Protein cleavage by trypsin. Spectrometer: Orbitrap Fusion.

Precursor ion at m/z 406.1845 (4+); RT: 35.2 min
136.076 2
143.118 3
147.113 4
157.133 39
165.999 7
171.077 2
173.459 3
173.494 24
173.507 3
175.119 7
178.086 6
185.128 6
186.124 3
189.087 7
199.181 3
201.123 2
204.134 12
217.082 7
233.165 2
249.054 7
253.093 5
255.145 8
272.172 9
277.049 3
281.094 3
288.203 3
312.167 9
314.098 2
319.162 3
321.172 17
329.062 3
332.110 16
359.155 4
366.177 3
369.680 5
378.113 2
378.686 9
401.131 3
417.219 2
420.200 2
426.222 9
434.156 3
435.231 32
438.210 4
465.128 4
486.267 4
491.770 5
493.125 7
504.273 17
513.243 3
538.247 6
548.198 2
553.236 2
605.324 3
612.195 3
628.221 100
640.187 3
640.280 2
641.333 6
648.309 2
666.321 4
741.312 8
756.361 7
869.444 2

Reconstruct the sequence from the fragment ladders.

Neutral mass 1620.709 Da (precursor m/z 406.1845, 4+).

Starting from water plus a proton (19.018), the y series reads from the C-terminus:
y1 147.113: +128.095 = K
y2 204.134: +57.021 = G
y3 319.162: +115.028 = D
y5 504.273: +185.111 = maybe G + K; order not shown
y6 641.333: +137.060 = H
y7 756.361: +115.028 = D
y8 869.444: +113.083 = L/I
Interval from the last y ion to the full peptide (MH+): 752.27 = unidentified residues

b-ion series, N-terminus onward, starting at 1.007 (a proton):
b2 217.082: +216.075 = maybe D + T, or E + S; order not shown
b3 332.110: +115.028 = D
b4 493.125: +161.015 = C(+58.01)
b5 640.187: +147.062 = F

Across the two ladders, b 640.187 to the complement of y 869.444: 113.09 = L/I

These singly charged ions give only part of the sequence: [gap 216.075]DC[Carboxymethyl]FLLDH[gap 185.111]DGK. Leu and Ile weigh the same, so both are written L.

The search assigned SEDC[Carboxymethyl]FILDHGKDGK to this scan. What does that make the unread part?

216.075: SE, 216.075 by calculation
185.111: GK, 185.116 by calculation
Whole peptide: calculated 1620.709 Da, measured 1620.709.

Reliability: high
Ions assigned:
y1 +K 147.113
y2 +G 204.134
y3 +D 319.162
y5 +GK 504.273
y6 +H 641.333
y6++ 321.172
y7 +D 756.361
y7++ 378.686
y8 +L 869.444
y8++ 435.231
y9++ +I 491.770
b2 +SE 217.082
b3 +D 332.110
b4 +C[Carboxymethyl] 493.125
b5 +F 640.187
y2-H2O 186.124
y5-H2O 486.267
y6-H2O++ 312.167
y7-H2O++ 369.680
y8-H2O++ 426.222
b3-H2O 314.098
a2 189.087
a4 465.128
a5 612.195
int. LDH 366.177
int. DHGK 438.210